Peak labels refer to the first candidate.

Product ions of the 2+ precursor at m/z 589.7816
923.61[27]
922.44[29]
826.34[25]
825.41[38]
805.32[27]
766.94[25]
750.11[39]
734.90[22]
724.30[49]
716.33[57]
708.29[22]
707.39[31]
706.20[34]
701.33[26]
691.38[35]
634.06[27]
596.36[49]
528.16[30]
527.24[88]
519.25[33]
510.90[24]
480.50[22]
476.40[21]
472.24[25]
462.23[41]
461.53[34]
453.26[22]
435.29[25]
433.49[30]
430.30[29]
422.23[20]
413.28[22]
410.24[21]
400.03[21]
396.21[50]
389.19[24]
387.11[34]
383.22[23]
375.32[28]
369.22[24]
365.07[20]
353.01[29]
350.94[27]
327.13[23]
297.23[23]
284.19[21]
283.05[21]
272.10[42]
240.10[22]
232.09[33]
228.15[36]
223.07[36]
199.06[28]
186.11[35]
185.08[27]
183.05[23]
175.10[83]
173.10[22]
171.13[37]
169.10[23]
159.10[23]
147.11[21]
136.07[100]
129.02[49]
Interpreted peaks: {"175.10": "y1", "232.09": "y2", "430.30": "y4", "527.24": "y5", "510.90": "y9(2+)", "159.10": "b2", "596.36": "y6-98", "724.30": "y7-98", "805.32": "y7-17", "825.41": "y8-98", "922.44": "y9-98", "634.06": "b6-18", "228.15": "a3", "413.28": "y4-17 or y8-98(2+)", "528.16": "y5 13C", "826.34": "y8-98 13C"}
Proposed peptide: GTPTQS(ph)PVVGR
P(correct): 98%
Modifications: phosphorylation on S6; Formula: C46H80N15O19P; Calculated monoisotopic mass: 1177.5493 Da; Precursor mass error: -0.5 ppm; From protein: Arf-GAP domain and FG repeat-containing protein 1 (Agfg1, Q4KLH5); Protein positions: 176-186; Order not fixed by the main ion series: G1-T2, P3-S6

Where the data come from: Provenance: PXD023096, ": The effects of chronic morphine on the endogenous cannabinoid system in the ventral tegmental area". Biological source: Rattus norvegicus. Experimental condition: strain: Sprague Dawley; material: ventral tegmental area tissue; extract: RIPA lysate, SDS-PAGE in-gel trypsin digest. Measured on Orbitrap Fusion Lumos. Fragment m/z values are accurate only to about 0.5.